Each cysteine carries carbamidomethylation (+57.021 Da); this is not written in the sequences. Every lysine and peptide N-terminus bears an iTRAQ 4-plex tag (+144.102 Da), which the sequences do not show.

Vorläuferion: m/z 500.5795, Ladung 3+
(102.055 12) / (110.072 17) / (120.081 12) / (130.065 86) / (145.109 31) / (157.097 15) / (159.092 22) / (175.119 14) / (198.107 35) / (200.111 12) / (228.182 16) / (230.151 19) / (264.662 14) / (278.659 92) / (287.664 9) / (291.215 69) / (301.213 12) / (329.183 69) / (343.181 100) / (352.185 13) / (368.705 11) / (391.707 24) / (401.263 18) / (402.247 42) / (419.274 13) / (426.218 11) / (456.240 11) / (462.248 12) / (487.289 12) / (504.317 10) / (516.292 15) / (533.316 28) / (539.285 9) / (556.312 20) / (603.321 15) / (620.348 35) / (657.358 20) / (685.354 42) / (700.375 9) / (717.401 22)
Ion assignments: 291.22 -> y1 | 419.27 -> y2 | 533.32 -> y3 | 620.35 -> y4 | 717.40 -> y5 | 301.21 -> b1 | 487.29 -> b2 | 401.26 -> y2-H2O | 402.25 -> y2-NH3 | 516.29 -> y3-NH3 | 603.32 -> y4-NH3 | 700.38 -> y5-NH3 | 556.31 -> b3-H3PO4 | 278.66 -> b3-H3PO4^2+ | 685.35 -> b4-H3PO4 | 343.18 -> b4-H3PO4^2+ | 391.71 -> b5-H3PO4^2+ | 102.06 -> immonium E | 159.09 -> immonium W | 145.11 -> intact tag
Peptide: RWS[Phospho]EPSNQK (confidence 99%)
Modified residues: phosphorylation on S3
Elemental formula: C56[13C]6H99N18[15N]2O21P
Calculated mass: 1498.7173 Da
Precursor error: -0.4 ppm
Share of listed intensity explained: 60%
Cleavages seen: 7 of 8
From protein: Phosphatidate phosphatase LPIN3 (Lpin3, Q99PI4)
Protein positions: 406-414
Taxon: Mus musculus

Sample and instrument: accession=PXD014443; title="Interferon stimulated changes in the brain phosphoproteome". Taxonomy: Mus musculus. Experimental condition: material: primary astrocytes; extract: singly phosphorylated peptides; fraction: 2. Proteins were digested with trypsin. Measured on Q Exactive.